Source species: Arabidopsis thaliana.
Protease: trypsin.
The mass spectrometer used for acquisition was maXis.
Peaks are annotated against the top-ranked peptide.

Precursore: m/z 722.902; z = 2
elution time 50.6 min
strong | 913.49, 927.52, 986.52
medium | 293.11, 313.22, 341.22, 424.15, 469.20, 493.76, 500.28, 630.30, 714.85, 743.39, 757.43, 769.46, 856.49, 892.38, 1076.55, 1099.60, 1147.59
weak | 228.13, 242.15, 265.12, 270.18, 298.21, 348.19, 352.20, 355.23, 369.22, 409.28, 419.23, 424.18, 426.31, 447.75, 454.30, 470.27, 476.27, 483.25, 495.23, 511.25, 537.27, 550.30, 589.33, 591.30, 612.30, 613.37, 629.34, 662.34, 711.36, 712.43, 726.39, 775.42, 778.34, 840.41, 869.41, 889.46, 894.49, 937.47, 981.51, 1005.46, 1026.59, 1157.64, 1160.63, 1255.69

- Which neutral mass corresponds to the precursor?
  1443.789 Da [(m/z − 1.00728) × 2].

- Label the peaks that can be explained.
  369.22: y3, 470.27: y4, 630.30: y5, 743.39: y6, 913.49: y8, 1076.55: y9, 1147.59: y10, 298.21: b3, 589.33: b6, 352.20: y3-NH3, 348.19: int IAY, 419.23: int AIAY

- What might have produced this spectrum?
  LAIAYGIIC(cam)TPPR (99%)

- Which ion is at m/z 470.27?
  The peak at m/z 470.27 belongs to y4, i.e. the last 4 residues (TPPR), charge 1+.

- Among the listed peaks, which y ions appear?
  y3, y4, y5, y6, y8, y9 and y10.

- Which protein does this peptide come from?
  Pentatricopeptide repeat-containing protein At2g15690, mitochondrial (PCMP-H66, Q9ZQE5), residues 515 to 527; the same sequence is also encoded elsewhere (other genes: 3).

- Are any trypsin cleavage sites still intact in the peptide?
  Missed cleavages: none.